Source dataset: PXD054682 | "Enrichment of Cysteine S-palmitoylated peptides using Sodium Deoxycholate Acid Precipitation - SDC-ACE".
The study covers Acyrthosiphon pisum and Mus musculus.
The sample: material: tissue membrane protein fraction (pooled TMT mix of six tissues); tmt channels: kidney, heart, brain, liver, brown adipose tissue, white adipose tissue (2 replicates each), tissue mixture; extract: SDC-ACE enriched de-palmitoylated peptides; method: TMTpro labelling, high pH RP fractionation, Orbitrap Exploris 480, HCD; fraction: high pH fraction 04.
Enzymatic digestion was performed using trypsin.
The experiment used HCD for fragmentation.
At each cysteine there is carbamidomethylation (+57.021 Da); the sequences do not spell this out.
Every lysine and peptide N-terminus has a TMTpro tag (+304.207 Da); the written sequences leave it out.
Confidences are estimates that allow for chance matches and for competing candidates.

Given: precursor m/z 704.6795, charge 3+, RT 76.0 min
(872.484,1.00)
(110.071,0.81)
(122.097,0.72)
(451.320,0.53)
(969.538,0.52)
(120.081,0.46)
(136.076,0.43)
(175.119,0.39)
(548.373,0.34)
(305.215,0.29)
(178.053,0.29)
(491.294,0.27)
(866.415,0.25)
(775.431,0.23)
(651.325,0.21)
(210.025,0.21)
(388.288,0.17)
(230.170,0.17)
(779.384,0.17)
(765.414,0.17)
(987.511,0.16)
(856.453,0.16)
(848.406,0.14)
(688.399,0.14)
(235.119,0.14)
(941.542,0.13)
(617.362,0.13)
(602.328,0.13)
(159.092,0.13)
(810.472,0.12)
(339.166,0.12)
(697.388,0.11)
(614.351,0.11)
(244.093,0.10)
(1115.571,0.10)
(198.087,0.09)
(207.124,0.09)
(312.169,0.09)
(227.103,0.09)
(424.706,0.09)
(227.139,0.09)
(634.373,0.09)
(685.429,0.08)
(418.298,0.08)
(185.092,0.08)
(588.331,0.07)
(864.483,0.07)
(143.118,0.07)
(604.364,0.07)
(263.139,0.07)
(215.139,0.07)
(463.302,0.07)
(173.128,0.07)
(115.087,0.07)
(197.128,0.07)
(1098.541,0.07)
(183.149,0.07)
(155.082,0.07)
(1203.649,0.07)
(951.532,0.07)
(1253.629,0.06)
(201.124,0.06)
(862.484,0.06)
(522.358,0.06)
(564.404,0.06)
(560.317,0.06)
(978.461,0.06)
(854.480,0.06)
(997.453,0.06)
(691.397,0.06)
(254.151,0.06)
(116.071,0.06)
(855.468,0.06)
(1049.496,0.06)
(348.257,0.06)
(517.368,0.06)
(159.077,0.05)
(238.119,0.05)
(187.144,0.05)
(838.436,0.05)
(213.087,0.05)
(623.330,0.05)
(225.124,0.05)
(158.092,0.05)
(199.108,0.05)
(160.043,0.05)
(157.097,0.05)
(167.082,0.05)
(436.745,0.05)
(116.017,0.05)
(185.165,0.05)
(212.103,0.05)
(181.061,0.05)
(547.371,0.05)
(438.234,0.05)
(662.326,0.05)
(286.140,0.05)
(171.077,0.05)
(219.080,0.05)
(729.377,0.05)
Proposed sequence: WCQSMQDPSASLLER, 0.99
Elemental formula: C83[13C]7H143N23[15N]2O29S2
Monoisotopic mass: 2111.0101 Da
Intensity explained: 30%
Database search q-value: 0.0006
Precursor neutral mass: 2111.017 Da
Interpreted peaks: 175.12 -> y1 | 617.36 -> y5 | 688.40 -> y6 | 775.43 -> y7 | 872.48 -> y8 | 436.75 -> y8²⁺ | 987.51 -> y9 | 1115.57 -> y10 | 491.29 -> b1 | 651.33 -> b2 | 779.38 -> b3 | 866.42 -> b4 | 997.45 -> b5 | 158.09 -> y1-NH3 | 854.48 -> y8-H2O | 1098.54 -> y10-NH3 | 848.41 -> b4-H2O | 463.30 -> a1 | 623.33 -> a2 | 159.09 -> Imm-W | 305.22 -> intact tag